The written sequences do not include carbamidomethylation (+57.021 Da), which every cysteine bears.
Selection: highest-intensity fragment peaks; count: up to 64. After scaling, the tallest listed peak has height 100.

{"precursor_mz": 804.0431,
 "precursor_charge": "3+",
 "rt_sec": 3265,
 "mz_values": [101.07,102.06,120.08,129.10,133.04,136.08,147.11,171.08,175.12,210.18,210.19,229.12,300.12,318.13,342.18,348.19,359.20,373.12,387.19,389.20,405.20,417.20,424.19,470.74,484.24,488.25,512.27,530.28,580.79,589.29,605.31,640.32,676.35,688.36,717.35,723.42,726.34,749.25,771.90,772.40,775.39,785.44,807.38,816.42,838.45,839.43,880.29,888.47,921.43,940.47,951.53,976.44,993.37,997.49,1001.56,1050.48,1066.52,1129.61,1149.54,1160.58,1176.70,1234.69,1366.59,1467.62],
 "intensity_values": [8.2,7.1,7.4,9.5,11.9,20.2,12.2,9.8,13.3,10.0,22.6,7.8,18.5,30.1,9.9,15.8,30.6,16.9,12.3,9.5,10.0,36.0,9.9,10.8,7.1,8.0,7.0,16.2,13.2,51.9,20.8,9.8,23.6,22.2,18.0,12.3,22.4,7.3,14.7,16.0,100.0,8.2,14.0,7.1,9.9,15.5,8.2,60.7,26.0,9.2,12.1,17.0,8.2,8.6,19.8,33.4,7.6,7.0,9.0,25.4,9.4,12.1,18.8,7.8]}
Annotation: y(7) (775.39) | y(8) (888.47) | y(5) (589.29) | b(4) (417.20) | y(3) (359.20) | b(3) (318.13) | y(6) (688.36) | y(9) (1001.56) | b(3)-H2O (300.12) | b(5) (530.28) | y(1) (175.12) | immonium C(cam) (133.04) | y(3)-NH3 (342.18) | b(2)-H2O (171.08) | a(4) (389.20) | immonium Q (101.07) | y(4) (488.25) | internal EV (229.12) | immonium E (102.06) | y(10) (1129.61) | b(5)-H2O (512.27)
Peptide call: STEVIMSCGSDNQLISVTEPSR (confident, 99%)
Formula: C97H164N28O39S2 | Theoretical neutral mass: 2409.1152 Da | Share of listed intensity explained: 45% | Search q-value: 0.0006 | Protein match: Glucosidase 2 subunit beta (LOC116287952, A0A6P8HD93) | Precursor neutral mass: 2409.107 Da | Residues the ladder does not order: S1-E3, M6-N12, P20-S21

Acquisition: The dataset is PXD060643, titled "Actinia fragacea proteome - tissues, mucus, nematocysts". The specimen is from Actinia fragacea. Sample details: extract: SDT buffer protein extract, trypsin digest. The peptides result from digestion with trypsin. Acquisition instrument: Q Exactive HF.